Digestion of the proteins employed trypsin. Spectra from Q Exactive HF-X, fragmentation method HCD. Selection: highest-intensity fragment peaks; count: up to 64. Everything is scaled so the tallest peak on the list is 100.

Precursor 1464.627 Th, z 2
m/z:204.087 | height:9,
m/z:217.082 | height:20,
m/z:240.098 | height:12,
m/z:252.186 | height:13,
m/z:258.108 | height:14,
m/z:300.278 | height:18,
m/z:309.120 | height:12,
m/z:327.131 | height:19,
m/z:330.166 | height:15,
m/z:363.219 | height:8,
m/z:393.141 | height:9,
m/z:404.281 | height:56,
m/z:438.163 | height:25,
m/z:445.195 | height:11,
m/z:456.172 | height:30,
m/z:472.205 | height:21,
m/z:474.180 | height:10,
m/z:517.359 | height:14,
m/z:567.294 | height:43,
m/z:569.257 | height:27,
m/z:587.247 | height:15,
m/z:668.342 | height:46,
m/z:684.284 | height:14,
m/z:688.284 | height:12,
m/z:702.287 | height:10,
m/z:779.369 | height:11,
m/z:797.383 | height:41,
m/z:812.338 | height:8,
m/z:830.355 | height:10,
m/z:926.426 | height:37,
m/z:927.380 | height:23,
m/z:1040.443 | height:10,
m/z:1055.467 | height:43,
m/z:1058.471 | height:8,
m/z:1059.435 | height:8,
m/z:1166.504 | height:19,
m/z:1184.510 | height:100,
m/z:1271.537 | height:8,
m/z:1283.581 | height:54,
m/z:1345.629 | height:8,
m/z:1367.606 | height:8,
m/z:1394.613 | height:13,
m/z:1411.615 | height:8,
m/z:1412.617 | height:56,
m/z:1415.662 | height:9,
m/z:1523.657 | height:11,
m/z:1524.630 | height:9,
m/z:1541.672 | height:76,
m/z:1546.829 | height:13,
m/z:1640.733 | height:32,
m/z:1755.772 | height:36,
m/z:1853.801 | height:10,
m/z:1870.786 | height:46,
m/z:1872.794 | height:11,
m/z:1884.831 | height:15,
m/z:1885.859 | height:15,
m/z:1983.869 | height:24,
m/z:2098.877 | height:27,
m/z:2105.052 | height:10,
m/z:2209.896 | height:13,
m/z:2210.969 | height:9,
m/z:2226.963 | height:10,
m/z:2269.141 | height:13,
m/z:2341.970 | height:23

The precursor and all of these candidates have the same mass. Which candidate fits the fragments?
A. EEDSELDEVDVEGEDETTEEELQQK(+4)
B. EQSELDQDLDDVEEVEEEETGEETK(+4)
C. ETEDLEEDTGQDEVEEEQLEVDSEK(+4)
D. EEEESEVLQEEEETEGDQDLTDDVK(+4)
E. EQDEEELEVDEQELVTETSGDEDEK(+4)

B (EQSELDQDLDDVEEVEEEETGEETK(+4)). A count of matched b and y ions gives 0 for A, 22 for B, 0 for C, 1 for D and 1 for E.

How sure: near certain
Peaks accounted for: 217.082: int SE; 240.098: b2-H2O+; 252.186: y2+; 258.108: b2+; 327.131: b3-H2O+; 330.166: int SEL; 363.219: y3-H2O+; 445.195: int SELD; 456.172: b4-H2O+; 472.205: int LDQD; 474.180: b4+; 567.294: y5+; 569.257: b5-H2O+; 668.342: y6+; 684.284: b6-H2O+; 702.287: b6+; 779.369: y7-H2O+; 797.383: y7+; 812.338: b7-H2O+; 830.355: b7+; 926.426: y8+; 927.380: b8-H2O+; 1040.443: b9-H2O+; 1055.467: y9+; 1058.471: b9+; 1166.504: y10-H2O+; 1184.510: y10+; 1283.581: y11+; 1394.613: y12-H2O+; 1412.617: y12+; 1523.657: y13-H2O+; 1524.630: y13-NH3+; 1541.672: y13+; 1640.733: y14+; 1755.772: y15+; 1870.786: y16+; 1983.869: y17+; 2098.877: y18+; 2209.896: y19-NH3+; 2226.963: y19+; 2341.970: y20+